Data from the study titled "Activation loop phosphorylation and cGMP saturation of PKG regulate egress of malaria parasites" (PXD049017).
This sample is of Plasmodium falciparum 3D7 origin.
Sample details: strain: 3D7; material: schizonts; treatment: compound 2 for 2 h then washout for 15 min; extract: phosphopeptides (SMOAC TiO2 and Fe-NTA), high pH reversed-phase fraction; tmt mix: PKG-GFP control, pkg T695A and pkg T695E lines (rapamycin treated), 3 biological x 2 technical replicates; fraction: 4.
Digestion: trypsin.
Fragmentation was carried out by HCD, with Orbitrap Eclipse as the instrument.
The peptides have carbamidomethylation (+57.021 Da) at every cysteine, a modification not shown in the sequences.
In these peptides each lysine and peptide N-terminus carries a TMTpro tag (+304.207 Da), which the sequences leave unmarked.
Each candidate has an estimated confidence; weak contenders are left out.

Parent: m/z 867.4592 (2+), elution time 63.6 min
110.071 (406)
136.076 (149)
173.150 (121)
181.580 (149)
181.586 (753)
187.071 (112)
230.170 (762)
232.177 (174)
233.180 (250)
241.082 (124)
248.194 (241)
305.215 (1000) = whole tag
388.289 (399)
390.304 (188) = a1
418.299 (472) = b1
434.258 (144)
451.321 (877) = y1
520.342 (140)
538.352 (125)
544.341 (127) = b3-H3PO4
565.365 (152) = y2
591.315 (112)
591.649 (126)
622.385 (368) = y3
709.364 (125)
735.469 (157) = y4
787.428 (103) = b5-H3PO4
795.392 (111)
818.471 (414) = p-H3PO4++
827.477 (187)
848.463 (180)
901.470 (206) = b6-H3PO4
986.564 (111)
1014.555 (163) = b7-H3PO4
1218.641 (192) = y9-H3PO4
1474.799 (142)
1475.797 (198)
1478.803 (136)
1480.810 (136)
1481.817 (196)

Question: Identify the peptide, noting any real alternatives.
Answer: IGS[+79.9663]NENIGNK
Confidence in the match: high

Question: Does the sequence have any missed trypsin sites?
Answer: Count: 0.

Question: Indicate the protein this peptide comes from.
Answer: t-SNARE coiled-coil homology domain-containing protein (PF3D7_1427300, Q8ILJ1), residues 1061 to 1070.

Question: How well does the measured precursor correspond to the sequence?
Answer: Computed m/z 867.4576, giving +1.9 ppm error.